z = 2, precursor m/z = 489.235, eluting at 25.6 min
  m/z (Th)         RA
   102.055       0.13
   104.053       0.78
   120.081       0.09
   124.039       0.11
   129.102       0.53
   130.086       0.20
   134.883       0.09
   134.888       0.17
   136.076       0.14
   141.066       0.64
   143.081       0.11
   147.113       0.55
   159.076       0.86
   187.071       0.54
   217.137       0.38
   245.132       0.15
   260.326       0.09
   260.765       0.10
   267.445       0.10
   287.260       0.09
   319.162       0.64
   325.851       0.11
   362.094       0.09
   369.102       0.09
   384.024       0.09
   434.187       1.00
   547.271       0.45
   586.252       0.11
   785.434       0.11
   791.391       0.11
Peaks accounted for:
147.11  y1 +K
319.16  y3 +GD
434.19  y4 +N[Deamidated]
547.27  y5 +L
791.39  y7 +ML
187.07  b2 +GE
129.10  y1-H2O
130.09  y1-NH3
159.08  a2
217.14  internal ML-CO
245.13  internal ML
102.06  imm. E
104.05  imm. M
Assignment: GEMLLN[Deamidated]GDK [0.99]
Elemental formula: C40H68N10O16S | Monoisotopic mass: 976.4535 Da | Share of listed intensity explained: 73% | Bond coverage: 5 of 8 | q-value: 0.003 | Source protein: Queuosine 5'-phosphate N-glycosylase/hydrolase (QNG1, G3X8U3) | Protein's organism: Mus musculus | Neutral mass: 976.455 Da

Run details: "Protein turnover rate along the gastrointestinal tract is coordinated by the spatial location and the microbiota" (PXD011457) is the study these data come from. Sample species: Mus musculus. Recorded for this sample: treatment: germ-free. For digestion, trypsin was used. Precursors were fragmented using HCD.